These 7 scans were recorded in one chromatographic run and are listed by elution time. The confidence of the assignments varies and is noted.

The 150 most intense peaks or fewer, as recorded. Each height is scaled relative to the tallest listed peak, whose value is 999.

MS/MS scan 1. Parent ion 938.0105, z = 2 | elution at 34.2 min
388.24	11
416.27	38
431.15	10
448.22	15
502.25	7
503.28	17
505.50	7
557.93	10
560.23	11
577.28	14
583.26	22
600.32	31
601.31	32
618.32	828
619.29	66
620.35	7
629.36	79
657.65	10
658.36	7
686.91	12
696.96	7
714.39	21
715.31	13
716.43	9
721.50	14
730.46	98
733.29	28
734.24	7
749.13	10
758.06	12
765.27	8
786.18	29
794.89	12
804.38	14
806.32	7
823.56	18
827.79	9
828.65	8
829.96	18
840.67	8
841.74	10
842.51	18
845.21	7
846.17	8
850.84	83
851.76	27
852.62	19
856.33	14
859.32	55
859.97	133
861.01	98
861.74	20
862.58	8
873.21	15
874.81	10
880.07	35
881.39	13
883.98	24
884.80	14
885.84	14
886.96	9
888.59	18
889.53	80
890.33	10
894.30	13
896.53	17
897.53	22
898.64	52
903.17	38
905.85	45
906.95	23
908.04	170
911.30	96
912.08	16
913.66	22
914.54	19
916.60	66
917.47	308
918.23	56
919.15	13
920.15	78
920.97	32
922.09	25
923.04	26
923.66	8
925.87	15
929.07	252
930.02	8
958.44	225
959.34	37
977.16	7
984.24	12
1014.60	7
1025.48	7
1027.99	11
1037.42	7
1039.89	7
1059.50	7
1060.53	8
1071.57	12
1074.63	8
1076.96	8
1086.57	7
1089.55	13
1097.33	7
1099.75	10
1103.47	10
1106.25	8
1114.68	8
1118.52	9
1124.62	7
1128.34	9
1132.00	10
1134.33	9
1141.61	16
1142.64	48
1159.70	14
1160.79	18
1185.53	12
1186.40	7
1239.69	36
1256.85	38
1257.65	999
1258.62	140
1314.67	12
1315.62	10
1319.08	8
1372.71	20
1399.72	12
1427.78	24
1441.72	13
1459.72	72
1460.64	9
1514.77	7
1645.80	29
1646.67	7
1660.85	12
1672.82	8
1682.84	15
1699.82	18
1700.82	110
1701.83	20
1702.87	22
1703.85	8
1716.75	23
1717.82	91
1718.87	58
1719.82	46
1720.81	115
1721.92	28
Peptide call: [TMT6plex]-GESGK[TMT6plex]PGAN[Deamidated]GLSGER (confidence 99%)
Modified residues: a TMT 6/10/11-plex tag on the N-terminus, a TMT 6/10/11-plex tag on K5 and deamidation on N9
Share of listed intensity explained: 57%
Explained peaks:
416.27,b(2)
600.32,y(6)-H2O
601.31,y(6)-NH3
618.32,y(6)
619.29,y(6) M+1
714.39,b(11)²⁺
730.46,y(13)²⁺
733.29,y(7)
734.24,y(7) M+1
850.84,b(14)²⁺
889.53,a(5)
917.47,b(5)
929.07,prec-H2O²⁺
958.44,y(10)
959.34,y(10) M+1
1142.64,b(8)
1239.69,b(9)-H2O
1257.65,b(9)
1258.62,b(9) M+1
1427.78,b(11)
1459.72,y(13)
1460.64,y(13) M+1
1700.82,b(14)
1701.83,b(14) M+1

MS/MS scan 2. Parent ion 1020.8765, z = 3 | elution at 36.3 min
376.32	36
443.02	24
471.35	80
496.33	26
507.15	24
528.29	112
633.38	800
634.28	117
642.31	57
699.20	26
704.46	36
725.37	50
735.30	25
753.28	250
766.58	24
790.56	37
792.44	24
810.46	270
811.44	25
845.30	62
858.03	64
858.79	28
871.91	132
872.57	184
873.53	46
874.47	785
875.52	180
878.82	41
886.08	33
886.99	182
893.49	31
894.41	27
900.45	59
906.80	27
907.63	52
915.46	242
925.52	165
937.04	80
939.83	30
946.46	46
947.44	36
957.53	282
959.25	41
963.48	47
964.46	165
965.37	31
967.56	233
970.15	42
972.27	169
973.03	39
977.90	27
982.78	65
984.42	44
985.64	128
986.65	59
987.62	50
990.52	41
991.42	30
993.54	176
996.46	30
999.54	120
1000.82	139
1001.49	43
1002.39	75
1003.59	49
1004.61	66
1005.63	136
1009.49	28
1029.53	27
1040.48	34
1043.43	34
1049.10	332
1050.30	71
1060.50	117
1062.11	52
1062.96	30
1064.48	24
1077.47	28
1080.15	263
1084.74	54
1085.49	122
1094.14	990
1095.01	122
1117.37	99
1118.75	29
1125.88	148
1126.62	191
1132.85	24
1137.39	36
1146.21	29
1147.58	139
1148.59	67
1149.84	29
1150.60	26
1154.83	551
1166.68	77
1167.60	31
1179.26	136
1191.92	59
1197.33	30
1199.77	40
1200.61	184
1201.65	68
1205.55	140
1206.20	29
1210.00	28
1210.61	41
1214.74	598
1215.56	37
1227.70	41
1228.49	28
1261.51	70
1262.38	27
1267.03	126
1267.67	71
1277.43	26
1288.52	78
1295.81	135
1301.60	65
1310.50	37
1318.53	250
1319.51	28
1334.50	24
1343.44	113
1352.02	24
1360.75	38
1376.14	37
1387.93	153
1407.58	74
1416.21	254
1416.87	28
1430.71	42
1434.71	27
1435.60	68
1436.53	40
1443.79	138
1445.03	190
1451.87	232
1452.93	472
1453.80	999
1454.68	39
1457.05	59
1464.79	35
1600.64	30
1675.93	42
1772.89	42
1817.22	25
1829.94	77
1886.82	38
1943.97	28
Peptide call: [TMT6plex]-GPSGPQGPGGPP[Oxidation]GPK[TMT6plex]GNSGEP[Oxidation]GAP[Oxidation]GSK[TMT6plex] (confidence 70%)
Explained peaks:
376.32,y(1)
471.35,b(3)
528.29,b(4)
633.38,y(4)
634.28,y(4) M+1
704.46,y(5)
753.28,b(6)
792.44,b(7)-H2O
810.46,b(7)
811.44,b(7) M+1
871.91,b(15)²⁺
874.47,y(7)
875.52,y(7) M+1
886.99,y(14)²⁺
900.45,b(16)²⁺
915.46,y(15)²⁺
925.52,y(26)³⁺
946.46,b(9)-H2O
957.53,b(17)²⁺
964.46,b(9)
965.37,b(9) M+1
972.27,y(16)²⁺
993.54,a(10)
1029.53,b(19)²⁺
1049.10,y(18)²⁺
1060.50,y(9)
1085.49,b(20)-NH3²⁺ or b(20)-H2O²⁺
1094.14,b(20)²⁺
1147.58,y(10)
1148.59,y(10) M+1
1154.83,y(21)²⁺
1179.26,b(22)²⁺
1205.55,b(23)-H2O²⁺
1214.74,b(23)²⁺
1267.03,y(23)²⁺
1295.81,y(24)²⁺
1301.60,y(12)-NH3
1318.53,y(12)
1319.51,y(12) M+1
1343.44,b(26)²⁺
1387.93,y(26)²⁺
1675.93,y(13)
1772.89,y(14)
1829.94,y(15)

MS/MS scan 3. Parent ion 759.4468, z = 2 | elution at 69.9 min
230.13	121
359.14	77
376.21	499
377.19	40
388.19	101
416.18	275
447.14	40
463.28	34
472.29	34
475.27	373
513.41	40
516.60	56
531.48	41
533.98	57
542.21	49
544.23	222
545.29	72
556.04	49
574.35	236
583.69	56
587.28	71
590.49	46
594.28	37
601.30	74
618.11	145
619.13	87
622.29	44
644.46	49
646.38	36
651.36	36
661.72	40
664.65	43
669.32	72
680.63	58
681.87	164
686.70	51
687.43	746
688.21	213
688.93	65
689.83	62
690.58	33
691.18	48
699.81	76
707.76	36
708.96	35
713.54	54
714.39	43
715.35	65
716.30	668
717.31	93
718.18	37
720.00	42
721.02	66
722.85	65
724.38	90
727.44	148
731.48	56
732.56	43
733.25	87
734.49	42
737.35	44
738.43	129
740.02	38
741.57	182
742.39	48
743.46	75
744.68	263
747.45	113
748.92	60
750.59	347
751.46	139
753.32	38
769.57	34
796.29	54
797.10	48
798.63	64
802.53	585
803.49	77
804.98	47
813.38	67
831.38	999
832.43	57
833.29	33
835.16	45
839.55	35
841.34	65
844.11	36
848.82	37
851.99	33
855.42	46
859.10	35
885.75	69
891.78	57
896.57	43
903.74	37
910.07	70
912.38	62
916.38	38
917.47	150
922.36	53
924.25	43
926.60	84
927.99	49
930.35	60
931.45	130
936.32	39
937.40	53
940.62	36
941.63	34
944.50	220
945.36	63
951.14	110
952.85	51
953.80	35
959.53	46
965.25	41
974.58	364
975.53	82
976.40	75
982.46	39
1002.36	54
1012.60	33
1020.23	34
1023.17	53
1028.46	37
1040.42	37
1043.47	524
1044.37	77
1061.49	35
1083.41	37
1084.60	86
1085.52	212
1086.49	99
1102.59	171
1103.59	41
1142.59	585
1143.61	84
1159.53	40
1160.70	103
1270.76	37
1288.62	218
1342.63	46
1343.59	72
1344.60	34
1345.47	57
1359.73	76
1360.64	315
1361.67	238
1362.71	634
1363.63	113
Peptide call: [TMT6plex]-WQGN[Deamidated]DIVVK[TMT6plex] (confidence 98%)
Modified residues: a TMT 6/10/11-plex tag on the N-terminus, deamidation on N4 and a TMT 6/10/11-plex tag on K9
Share of listed intensity explained: 50%
Explained peaks:
359.14,y(1)-NH3
376.21,y(1)
377.19,y(1) M+1
388.19,a(1)
416.18,b(1)
475.27,y(2)
544.23,b(2)
545.29,b(2) M+1
574.35,y(3)
601.30,b(3)
687.43,y(4)
716.30,b(4)
717.31,b(4) M+1
750.59,prec-H2O²⁺
802.53,y(5)
803.49,y(5) M+1
813.38,b(5)-H2O
831.38,b(5)
832.43,b(5) M+1
917.47,y(6)
944.50,b(6)
945.36,b(6) M+1
974.58,y(7)
975.53,y(7) M+1
1043.47,b(7)
1044.37,b(7) M+1
1084.60,y(8)-H2O
1085.52,y(8)-NH3
1086.49,y(8)-NH3 M+1
1102.59,y(8)
1103.59,y(8) M+1
1142.59,b(8)
1143.61,b(8) M+1

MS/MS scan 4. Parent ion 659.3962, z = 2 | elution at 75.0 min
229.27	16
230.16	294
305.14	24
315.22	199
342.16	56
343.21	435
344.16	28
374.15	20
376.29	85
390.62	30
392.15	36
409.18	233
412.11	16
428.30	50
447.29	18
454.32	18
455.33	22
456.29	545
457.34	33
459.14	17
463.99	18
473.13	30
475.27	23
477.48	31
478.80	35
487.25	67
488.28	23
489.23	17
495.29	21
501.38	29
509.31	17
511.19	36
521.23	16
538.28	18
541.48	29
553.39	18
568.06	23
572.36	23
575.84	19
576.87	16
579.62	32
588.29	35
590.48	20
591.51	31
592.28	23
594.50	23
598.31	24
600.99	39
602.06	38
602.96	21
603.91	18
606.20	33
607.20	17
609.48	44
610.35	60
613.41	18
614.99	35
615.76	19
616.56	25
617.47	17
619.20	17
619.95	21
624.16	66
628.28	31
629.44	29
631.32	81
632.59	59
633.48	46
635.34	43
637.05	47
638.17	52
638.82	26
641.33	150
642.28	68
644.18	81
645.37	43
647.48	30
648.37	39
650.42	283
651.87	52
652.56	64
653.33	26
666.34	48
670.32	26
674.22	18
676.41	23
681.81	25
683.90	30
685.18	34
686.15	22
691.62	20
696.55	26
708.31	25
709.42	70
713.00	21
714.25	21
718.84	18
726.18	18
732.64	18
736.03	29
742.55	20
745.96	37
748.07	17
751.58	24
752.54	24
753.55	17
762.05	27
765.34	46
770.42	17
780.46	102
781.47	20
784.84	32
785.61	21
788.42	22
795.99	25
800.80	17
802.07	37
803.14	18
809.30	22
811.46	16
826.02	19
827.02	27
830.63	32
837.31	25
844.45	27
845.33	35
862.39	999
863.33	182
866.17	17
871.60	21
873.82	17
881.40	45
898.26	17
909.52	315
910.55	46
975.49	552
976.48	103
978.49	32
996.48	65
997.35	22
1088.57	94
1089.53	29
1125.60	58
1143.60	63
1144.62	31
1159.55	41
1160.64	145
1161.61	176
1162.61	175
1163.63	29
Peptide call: [TMT6plex]-ILPVGAESFR (confidence 99%)
Modified residues: a TMT 6/10/11-plex tag on the N-terminus
Share of listed intensity explained: 51%
Peptide ends: one end was not made by the enzyme
Explained peaks:
315.22,a(1)
343.21,b(1)
392.15,y(3)-NH3
409.18,y(3)
428.30,a(2)
456.29,b(2)
457.34,b(2) M+1
650.42,prec-H2O²⁺
666.34,y(6)
709.42,b(5)
765.34,y(7)
780.46,b(6)
781.47,b(6) M+1
845.33,y(8)-NH3
862.39,y(8)
863.33,y(8) M+1
909.52,b(7)
910.55,b(7) M+1
975.49,y(9)
976.48,y(9) M+1
978.49,b(8)-H2O
996.48,b(8)
997.35,b(8) M+1
1125.60,b(9)-H2O
1143.60,b(9)
1144.62,b(9) M+1

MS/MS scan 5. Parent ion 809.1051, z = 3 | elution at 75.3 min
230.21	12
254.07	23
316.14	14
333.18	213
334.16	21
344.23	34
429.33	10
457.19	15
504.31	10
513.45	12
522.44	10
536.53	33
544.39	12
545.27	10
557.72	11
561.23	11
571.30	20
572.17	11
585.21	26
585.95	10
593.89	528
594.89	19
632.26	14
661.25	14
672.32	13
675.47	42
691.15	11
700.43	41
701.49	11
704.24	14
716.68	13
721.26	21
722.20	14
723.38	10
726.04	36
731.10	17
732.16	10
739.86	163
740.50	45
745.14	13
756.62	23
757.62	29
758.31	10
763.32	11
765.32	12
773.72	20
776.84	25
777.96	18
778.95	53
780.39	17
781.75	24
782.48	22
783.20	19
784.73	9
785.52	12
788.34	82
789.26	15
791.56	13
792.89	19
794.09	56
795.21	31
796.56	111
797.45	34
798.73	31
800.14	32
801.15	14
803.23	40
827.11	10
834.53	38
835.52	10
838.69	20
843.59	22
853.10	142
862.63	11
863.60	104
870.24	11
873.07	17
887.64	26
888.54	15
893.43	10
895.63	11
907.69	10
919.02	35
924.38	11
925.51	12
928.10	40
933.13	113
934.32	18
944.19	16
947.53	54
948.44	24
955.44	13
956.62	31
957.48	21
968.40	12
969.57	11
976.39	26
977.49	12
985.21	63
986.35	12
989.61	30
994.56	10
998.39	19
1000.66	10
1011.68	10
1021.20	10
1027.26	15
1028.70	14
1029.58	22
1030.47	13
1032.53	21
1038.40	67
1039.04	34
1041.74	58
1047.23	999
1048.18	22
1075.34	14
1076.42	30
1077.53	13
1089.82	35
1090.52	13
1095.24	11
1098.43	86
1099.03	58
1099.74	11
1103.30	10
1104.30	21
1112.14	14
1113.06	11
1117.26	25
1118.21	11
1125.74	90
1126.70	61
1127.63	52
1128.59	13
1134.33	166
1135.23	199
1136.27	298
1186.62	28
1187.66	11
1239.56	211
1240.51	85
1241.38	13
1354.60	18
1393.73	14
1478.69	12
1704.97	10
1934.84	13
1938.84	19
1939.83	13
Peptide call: unidentified

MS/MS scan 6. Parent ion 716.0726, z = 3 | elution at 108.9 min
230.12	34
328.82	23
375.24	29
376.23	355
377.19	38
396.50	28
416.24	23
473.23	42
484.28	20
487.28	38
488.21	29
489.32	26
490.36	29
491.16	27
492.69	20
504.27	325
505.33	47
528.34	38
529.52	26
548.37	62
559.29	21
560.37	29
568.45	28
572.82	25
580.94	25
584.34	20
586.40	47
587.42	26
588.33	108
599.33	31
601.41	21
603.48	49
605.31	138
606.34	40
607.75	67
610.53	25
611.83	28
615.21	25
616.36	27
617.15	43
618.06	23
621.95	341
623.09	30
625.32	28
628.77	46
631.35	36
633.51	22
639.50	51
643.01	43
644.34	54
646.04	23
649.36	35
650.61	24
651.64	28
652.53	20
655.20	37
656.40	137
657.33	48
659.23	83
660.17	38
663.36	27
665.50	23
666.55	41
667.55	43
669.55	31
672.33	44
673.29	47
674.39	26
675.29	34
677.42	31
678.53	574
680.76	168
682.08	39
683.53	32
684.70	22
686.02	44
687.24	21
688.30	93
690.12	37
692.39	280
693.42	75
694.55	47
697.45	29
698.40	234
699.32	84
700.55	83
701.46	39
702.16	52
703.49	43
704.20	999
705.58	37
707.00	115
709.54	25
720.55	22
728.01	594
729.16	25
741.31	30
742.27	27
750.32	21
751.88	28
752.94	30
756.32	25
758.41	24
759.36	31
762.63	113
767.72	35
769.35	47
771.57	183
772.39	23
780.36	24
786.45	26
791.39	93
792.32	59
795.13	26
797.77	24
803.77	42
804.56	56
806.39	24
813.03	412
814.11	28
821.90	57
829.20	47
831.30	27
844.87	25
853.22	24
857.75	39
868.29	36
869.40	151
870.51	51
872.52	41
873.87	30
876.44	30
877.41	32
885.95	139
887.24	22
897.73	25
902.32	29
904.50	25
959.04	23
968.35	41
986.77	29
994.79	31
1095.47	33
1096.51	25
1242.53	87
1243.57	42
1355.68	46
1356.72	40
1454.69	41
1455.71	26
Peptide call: [TMT6plex]-TYN[Deamidated]FLPEFLVSTQK[TMT6plex] (confidence 95%)
Modified residues: a TMT 6/10/11-plex tag on the N-terminus, deamidation on N3 and a TMT 6/10/11-plex tag on K14
Share of listed intensity explained: 45%
Explained peaks:
376.23,y(1)
377.19,y(1) M+1
504.27,y(2)
505.33,y(2) M+1
588.33,y(3)-NH3
605.31,y(3)
606.34,y(3) M+1
621.95,b(8)²⁺
678.53,b(9)²⁺
692.39,y(4)
693.42,y(4) M+1
728.01,b(10)²⁺
756.32,b(4)
762.63,b(11)-H2O²⁺
771.57,b(11)²⁺
791.39,y(5)
792.32,y(5) M+1
813.03,b(12)-H2O²⁺
869.40,b(5)
870.51,b(5) M+1
885.95,b(13)²⁺
904.50,y(6)
1095.47,b(7)
1096.51,b(7) M+1
1242.53,b(8)
1243.57,b(8) M+1
1355.68,b(9)
1356.72,b(9) M+1
1454.69,b(10)
1455.71,b(10) M+1

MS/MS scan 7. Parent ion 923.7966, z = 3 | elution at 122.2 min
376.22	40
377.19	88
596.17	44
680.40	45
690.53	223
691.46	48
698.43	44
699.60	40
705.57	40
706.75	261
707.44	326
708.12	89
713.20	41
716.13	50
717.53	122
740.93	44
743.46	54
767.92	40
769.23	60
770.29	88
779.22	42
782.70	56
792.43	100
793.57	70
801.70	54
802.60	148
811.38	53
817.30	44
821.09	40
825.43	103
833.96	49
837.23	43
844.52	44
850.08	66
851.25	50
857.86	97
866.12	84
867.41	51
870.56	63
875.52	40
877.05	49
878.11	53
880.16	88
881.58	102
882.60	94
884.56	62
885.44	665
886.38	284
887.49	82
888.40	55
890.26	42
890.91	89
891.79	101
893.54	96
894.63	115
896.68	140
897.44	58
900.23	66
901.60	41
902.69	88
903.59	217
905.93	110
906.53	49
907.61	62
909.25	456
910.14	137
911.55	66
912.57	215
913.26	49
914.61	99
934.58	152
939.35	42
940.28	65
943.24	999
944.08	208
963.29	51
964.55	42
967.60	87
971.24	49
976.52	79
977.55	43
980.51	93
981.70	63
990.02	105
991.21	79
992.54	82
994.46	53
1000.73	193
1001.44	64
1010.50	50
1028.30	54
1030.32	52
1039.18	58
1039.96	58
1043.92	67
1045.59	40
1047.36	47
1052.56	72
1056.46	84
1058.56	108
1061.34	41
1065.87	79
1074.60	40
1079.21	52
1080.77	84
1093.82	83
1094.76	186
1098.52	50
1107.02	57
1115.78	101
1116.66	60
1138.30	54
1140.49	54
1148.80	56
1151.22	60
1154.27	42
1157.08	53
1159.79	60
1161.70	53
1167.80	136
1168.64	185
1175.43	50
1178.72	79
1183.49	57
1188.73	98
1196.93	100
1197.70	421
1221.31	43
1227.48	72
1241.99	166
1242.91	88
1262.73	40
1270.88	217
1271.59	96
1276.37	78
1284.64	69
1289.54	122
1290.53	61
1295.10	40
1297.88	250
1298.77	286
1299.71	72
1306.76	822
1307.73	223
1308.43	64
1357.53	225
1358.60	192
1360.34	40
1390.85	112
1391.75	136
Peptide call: unidentified

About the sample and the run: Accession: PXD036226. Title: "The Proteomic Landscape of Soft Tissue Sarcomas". Taxon: Homo sapiens. Conditions of this sample: material: formalin-fixed paraffin-embedded tumour tissue; clinical group: soft tissue sarcoma; mixed: 10 sarcoma patient samples plus pooled reference; fraction: high-pH fraction 05. Protein cleavage by trypsin. Instrument and fragmentation method: Orbitrap Fusion Lumos, CID. The fragment scans are low resolution (about ±0.5 m/z).